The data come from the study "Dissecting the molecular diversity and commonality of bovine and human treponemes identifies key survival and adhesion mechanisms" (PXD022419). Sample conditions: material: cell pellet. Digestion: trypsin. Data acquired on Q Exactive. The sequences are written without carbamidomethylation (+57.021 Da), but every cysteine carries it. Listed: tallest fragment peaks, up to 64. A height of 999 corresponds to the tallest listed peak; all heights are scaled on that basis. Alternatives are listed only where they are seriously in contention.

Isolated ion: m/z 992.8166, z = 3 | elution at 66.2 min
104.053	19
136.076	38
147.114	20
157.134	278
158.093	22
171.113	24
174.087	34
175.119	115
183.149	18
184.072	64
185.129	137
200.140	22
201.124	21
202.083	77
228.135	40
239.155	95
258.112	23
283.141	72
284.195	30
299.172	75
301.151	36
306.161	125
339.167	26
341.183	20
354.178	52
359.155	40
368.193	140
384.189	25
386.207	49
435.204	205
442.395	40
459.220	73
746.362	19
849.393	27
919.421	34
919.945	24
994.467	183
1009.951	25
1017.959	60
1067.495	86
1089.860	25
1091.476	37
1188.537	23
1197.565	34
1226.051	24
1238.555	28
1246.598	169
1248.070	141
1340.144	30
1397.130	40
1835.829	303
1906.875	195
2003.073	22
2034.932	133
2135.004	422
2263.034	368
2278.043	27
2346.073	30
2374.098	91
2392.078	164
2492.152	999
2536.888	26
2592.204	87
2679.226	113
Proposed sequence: AINSVTQEVQAGSAEMLRGGEQVADEMR - 99%
Mods: none | Molecular formula: C120H202N38O46S2 | Bonds covered: 14 of 27 | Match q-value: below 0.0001 | Precursor neutral mass: 2975.428 Da | Residues whose order the peaks leave open: A1-I2, T6-Q7, G12-E15, M16-R18, G19-D25
Annotated peaks:
104.053: M immonium
157.134: a2
158.093: y1-17
171.113: internal-VA
174.087: internal-NS-28
175.119: y1
184.072: internal-NS-18
185.129: b2
200.140: internal-IN-28
201.124: internal-VT
202.083: internal-NS
228.135: internal-IN
283.141: internal-NSV-18
299.172: b3
301.151: internal-NSV
306.161: y2
359.155: internal-TQE
368.193: b4-18
386.207: b4
435.204: y3
746.362: y13^2
1017.959: y19^2
1067.495: y20^2
1091.476: y10
1246.598: y23^2
1835.829: y17
1906.875: y18
2034.932: y19
2263.034: y21
2374.098: y22-17
2492.152: y23